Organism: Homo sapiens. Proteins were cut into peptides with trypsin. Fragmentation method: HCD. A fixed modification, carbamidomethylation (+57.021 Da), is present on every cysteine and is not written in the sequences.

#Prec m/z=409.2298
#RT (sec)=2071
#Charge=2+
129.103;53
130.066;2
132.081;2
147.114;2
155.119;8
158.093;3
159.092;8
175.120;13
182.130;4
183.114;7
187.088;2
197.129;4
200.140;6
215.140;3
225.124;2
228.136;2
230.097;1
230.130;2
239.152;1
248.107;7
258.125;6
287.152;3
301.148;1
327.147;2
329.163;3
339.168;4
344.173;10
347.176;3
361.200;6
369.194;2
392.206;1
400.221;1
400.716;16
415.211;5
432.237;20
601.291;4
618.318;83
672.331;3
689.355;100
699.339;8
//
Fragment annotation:
- 689.355: y5
- 618.318: y4
- 432.237: y3
- 400.716: parent-NH3++
- 175.120: y1
- 344.173: y2-NH3
- 159.092: imm W
- 183.114: b2-NH3
- 258.125: internal-AW
- 200.140: b2
- 361.200: y2
- 415.211: y3-NH3
- 182.130: b2-H2O
- 601.291: y4-NH3
- 158.093: y1-NH3
- 329.163: internal-AWA
- 672.331: y5-NH3
- 230.130: internal-AW-CO
- 369.194: b3-NH3
- 400.221: parent-H2O++
- 301.148: y4-NH3++
Rank 1: KAWAWR [99%]
Modified residues: none; Formula: C40H56N12O7; Theoretical neutral mass: 816.4395 Da; Error: +6.8 ppm; Protein: Sulfite oxidase, mitochondrial (SUOX, P51687); Protein positions: 484-489; Observed mass: 816.445 Da; Order not shown by the fragments: none